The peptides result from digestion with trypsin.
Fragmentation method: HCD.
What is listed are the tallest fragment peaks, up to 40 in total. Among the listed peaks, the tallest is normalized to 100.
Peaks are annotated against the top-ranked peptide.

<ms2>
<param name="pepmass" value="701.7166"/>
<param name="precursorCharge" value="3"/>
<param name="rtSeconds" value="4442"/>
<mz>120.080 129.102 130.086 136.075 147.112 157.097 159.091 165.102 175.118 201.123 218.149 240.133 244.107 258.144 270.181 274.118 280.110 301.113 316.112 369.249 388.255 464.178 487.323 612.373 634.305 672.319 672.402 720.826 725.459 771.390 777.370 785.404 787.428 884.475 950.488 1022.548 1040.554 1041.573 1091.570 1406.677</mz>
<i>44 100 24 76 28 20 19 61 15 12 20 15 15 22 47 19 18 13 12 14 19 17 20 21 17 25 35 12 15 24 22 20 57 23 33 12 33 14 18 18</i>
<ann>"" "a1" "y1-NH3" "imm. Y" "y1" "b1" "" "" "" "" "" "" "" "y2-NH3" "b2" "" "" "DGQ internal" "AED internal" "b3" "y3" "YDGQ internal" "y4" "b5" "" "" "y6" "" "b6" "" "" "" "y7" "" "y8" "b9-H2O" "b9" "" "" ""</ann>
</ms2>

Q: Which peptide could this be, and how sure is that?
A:
* (carb)-IIVKDLAEDLYDGQVLQK (0.99)

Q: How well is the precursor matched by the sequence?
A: Calculated m/z: 701.7159; error: +1.0 ppm.